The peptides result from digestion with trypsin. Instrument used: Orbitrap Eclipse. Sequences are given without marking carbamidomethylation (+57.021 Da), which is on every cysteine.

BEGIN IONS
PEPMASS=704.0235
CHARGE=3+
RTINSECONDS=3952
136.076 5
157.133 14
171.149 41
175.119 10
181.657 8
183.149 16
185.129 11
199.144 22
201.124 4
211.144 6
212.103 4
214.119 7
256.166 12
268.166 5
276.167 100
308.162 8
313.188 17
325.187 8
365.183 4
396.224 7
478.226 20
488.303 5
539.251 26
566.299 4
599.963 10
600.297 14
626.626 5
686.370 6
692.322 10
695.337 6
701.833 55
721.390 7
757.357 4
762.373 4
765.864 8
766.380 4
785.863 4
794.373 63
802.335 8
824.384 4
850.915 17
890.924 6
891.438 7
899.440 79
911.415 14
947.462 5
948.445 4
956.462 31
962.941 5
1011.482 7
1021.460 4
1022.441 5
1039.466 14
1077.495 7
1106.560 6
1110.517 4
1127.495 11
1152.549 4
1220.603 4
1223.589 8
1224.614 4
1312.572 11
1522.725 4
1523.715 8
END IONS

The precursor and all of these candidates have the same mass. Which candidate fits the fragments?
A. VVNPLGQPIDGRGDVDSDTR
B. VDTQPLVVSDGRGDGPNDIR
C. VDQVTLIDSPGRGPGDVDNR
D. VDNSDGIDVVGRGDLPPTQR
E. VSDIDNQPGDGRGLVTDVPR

Option A: VVNPLGQPIDGRGDVDSDTR. A count of matched b and y ions gives 14 for A, 1 for B, 1 for C, 1 for D and 4 for E.

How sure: 0.99
Matched peaks: 171.149 is a2, 175.119 is y1, 183.149 is internal-PL-28, 199.144 is b2, 211.144 is internal-PL, 212.103 is internal-NP, 214.119 is internal-VN, 268.166 is internal-PLG, 276.167 is y2, 313.188 is b3, 325.187 is internal-NPL, 396.224 is internal-PLGQ, 478.226 is y4, 539.251 is y10(2+), 599.963 is y17(3+), 600.297 is y17(3+) 13C, 692.322 is y6, 701.833 is y13(2+), 765.864 is y14(2+), 785.863 is y15-17(2+), 794.373 is y15(2+), 850.915 is y16(2+), 890.924 is y17-17(2+), 899.440 is y17(2+), 947.462 is y18-18(2+), 956.462 is y18(2+), 1077.495 is y10